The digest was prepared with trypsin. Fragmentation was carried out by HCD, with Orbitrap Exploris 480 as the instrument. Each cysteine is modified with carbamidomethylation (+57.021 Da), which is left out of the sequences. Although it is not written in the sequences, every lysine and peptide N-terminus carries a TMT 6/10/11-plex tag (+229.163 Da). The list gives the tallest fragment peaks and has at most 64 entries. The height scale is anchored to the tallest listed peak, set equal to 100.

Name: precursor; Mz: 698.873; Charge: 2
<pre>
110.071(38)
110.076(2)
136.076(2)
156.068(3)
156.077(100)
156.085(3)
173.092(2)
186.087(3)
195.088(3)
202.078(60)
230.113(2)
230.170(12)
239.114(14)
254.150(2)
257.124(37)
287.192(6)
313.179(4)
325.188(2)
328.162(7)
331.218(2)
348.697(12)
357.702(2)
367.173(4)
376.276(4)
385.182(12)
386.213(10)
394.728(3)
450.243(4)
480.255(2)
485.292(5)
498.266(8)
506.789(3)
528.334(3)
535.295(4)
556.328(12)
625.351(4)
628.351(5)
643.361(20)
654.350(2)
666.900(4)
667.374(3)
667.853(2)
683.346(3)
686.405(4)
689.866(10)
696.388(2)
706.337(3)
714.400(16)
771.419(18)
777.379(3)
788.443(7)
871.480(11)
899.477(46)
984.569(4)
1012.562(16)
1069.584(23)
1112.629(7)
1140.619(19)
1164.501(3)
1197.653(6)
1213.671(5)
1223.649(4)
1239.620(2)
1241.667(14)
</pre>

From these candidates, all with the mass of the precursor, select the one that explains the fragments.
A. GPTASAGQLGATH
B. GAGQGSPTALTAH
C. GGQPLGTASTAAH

Candidate A, GPTASAGQLGATH.

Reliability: 99%
Fragment annotation: 156.08 (y1), 899.48 (b8), 110.07 (imm H), 257.12 (y2), 1069.58 (b10), 643.36 (b5), 1140.62 (b11), 771.42 (b7), 1012.56 (b9), 714.40 (b6), 239.11 (y2-18), 1241.67 (b12), 385.18 (y4), 230.17 (intact tag), 556.33 (b4), 871.48 (a8), 689.87 (precursor-18^2), 498.27 (y5), 1112.63 (a11), 328.16 (y3), 287.19 (b1), 485.29 (b3), 1213.67 (a12), 1223.65 (b12-18), 367.17 (y4-18), 686.41 (a6), 984.57 (a9), 625.35 (b5-18), 683.35 (y7), 528.33 (a4), 186.09 (internal-GQ), 230.11 (internal-ASA), 173.09 (internal-TA), 480.26 (y5-18), 696.39 (b6-18)